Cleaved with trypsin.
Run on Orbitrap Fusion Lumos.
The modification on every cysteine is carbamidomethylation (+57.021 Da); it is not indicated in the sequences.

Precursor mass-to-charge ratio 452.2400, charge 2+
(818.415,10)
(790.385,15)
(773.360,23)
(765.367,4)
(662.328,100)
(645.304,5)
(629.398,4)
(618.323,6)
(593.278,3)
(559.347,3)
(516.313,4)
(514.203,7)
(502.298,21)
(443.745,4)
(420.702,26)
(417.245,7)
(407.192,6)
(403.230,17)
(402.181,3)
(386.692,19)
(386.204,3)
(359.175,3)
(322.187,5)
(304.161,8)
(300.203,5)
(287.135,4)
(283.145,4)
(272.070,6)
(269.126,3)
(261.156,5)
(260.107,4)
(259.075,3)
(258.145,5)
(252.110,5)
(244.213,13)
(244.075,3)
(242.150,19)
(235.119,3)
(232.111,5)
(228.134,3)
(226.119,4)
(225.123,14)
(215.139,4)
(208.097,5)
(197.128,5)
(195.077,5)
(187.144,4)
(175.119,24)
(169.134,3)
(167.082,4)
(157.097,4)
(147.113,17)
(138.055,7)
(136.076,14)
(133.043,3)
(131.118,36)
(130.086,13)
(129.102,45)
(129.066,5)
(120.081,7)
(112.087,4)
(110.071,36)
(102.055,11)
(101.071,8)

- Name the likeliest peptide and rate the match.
  LQCVVER
Confidence: 99%

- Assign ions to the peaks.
  662.328 (y5), 175.119 (y1), 773.360 (y6-NH3), 502.298 (y4), 242.150 (b2), 386.692 (y6-H2O(2+)), 403.230 (y3), 790.385 (y6), 225.123 (b2-NH3), 102.055 (E immonium), 101.071 (Q immonium), 304.161 (y2), 232.111 (internal-CV-CO), 645.304 (y5-NH3), 112.087 (R-NH3 immonium), 260.107 (internal-CV), 287.135 (y2-NH3), 386.204 (y3-NH3), 133.043 (C(cam) immonium), 402.181 (b3), 359.175 (internal-CVV)

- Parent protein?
  Spindle pole body component (EHI_043950, B1N426), residues 63 to 69.